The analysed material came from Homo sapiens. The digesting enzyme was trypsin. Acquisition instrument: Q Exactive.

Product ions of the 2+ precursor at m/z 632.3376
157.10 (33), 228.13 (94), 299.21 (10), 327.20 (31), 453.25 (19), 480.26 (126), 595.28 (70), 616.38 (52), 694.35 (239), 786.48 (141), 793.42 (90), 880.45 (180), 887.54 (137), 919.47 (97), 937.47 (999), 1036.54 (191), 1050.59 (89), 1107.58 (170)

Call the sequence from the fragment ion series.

The precursor ion (m/z 632.3376, charge 2+) has a neutral mass of 1262.661 Da.

Reading the y ions from the C-terminus, with water plus a proton (19.018) as the start:
y? 480.26: +461.24 = a gap, not read here
y? 595.28: +115.02 = D
y? 694.35: +99.07 = V
y? 793.42: +99.07 = V
y? 880.45: +87.03 = S
y? 937.47: +57.02 = G
y? 1036.54: +99.07 = V
y? 1107.58: +71.04 = A
Subtracting the last y ion from MH+: 156.09 = possibly R, or G + V (order not shown)

b-ion ladder, read starting at the N-terminus, from a single proton (1.007):
b? 157.10: +156.09 = possibly R, or G + V (order not shown)
b? 228.13: +71.03 = A
b? 327.20: +99.07 = V

Result: <gap 156.09>AVGSVVD<gap 461.24>, incomplete where a mass is shown.

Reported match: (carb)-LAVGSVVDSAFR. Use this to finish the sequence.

Gap 156.09 -> (carb)-L (156.090)
Gap 461.24 -> SAFR (461.239)
Whole peptide: calculated 1262.662 Da, measured 1262.661.

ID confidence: 90%
Assignments: 157.10 b1, 228.13 b2, 299.21 a3, 327.20 b3, 453.25 b5-H2O, 480.26 y4, 595.28 y5, 694.35 y6, 793.42 y7, 880.45 y8, 919.47 y9-H2O, 937.47 y9, 1036.54 y10, 1107.58 y11